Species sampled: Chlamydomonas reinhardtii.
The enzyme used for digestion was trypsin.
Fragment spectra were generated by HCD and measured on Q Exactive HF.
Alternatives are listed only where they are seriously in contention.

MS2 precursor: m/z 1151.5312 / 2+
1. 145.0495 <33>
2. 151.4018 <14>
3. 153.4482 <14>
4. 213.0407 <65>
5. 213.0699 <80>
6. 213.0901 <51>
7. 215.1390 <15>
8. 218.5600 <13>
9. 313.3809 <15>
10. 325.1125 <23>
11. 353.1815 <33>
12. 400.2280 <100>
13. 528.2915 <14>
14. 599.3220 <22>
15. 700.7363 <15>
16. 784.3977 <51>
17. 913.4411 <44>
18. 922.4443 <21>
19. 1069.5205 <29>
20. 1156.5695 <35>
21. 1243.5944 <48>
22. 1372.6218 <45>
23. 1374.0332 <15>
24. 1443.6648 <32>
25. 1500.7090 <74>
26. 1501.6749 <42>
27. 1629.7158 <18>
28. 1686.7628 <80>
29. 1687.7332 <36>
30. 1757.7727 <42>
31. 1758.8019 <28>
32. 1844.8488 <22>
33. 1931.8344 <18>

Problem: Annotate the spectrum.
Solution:
  400.2280 y3+
  528.2915 y4+
  599.3220 y5+
  784.3977 y7+
  913.4411 y8+
  1069.5205 y10+
  1156.5695 y11+
  1243.5944 y12+
  1372.6218 y13+
  1443.6648 y14+
  1500.7090 y15+
  1629.7158 y16+
  1686.7628 y17+
  1757.7727 y18+
  1844.8488 y19+
  1931.8344 y20+
  353.1815 b3-H2O+
  215.1390 a2+

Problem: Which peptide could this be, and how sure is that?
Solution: ELQSSAGEGAESSGVEGQAQPQR, probability 99%

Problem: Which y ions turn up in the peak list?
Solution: y3, y4, y5, y7, y8, y10, y11, y12, y13, y14, y15, y16, y17, y18, y19 and y20.

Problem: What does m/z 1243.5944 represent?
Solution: m/z 1243.5944 is assigned as y12+, that is, the last 12 residues (SSGVEGQAQPQR), charge 1+.

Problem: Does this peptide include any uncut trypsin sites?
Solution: The peptide contains none.